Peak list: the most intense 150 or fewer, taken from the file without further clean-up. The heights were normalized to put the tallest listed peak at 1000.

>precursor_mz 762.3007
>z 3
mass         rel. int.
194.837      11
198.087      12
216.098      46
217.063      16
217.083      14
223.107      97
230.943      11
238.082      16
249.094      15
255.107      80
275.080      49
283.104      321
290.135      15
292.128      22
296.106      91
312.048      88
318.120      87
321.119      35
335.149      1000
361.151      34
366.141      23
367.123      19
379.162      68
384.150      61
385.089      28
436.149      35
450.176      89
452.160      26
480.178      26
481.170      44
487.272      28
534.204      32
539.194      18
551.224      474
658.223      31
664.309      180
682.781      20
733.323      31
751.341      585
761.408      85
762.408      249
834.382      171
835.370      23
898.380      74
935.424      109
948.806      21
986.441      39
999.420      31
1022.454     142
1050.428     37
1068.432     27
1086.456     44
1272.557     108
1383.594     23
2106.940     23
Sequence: N(-17.03)GQTNC(+57.02)YQSYSTM(+15.99)SITDC(+57.02)R, 70%
Measured neutral mass: 2283.880 Da
Annotation:
mz,ion
335.149,y2
751.341,y6
551.224,y4
283.104,b3
664.309,y5
834.382,y7-64
1022.454,y9-64
935.424,y8-64
1272.557,y11-64
450.176,y3
318.120,y2-17
255.107,a3
898.380,y7
379.162,YQS internal
384.150,b4
275.080,NC(+57.02) internal
216.098,TN internal
481.170,b5-17
1086.456,y9
361.151,YQS-18 internal
534.204,y4-17
658.223,b6
733.323,y6-18
999.420,y8
1068.432,y9-18
452.160,C(+57.02)YQ internal
480.178,b5-18
366.141,b4-18
292.128,YQ internal
367.123,b4-17
539.194,TNC(+57.02)Y internal
217.083,TD internal
198.087,TN-18 internal

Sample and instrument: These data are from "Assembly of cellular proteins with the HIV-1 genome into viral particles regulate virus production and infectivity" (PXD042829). Source organism: Homo sapiens. Proteins were cut into peptides with trypsin. For these measurements the instrument was Q Exactive. Multiply charged fragments may be listed at their singly charged m/z, since the data were charge-deconvoluted.